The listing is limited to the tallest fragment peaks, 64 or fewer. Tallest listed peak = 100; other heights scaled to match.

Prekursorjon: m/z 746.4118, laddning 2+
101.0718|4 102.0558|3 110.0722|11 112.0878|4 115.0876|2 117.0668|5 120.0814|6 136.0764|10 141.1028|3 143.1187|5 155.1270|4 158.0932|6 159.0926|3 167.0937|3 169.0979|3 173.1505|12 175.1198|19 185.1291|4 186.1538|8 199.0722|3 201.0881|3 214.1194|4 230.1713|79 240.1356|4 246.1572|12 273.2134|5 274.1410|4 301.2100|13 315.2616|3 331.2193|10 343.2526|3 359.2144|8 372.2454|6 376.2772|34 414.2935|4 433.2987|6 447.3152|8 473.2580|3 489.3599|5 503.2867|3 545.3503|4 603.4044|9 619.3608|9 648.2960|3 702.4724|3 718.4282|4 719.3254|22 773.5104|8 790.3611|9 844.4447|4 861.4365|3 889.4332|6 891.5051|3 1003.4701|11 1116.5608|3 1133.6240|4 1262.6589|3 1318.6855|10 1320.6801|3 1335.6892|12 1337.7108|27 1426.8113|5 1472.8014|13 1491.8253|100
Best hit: [TMT6plex]-EGGMDAVNLK[TMT6plex]
Estimated probability: 90%
PTMs: a TMT 6/10/11-plex tag on the N-terminus and a TMT 6/10/11-plex tag on K10; Molecular formula: C58[13C]8H112N14[15N]2O20S; Intensity explained: 52%; Backbone bonds with an ion: 7 of 9; Protein match: Membrane protease subunits, stomatin/prohibitin homologs (H16_A2036, Q0KA35); Neutral mass: 1490.809 Da; Cleavage: one end was not made by the enzyme; Stretches of unproven order: M4-D5
Peaks accounted for:
ion	m/z
y1	376.2772
y2	489.3599
y3	603.4044
y4	702.4724
y5	773.5104
y9	1133.6240
b1	359.2144
b3	473.2580
b5	719.3254
b6	790.3611
b7	889.4332
b8	1003.4701
b9	1116.5608
a1	331.2193
a7	861.4365
parent	1491.8253
E immonium	102.0558
intact tag	230.1713

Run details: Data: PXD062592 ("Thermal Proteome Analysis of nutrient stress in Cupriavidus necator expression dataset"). This sample is of Cupriavidus necator H16 origin. Sample conditions: strain: H16; material: cells. Digestion protease: trypsin. MS used: Q Exactive. Where isotope peaks gave a fragment's charge, it was converted to its singly charged m/z.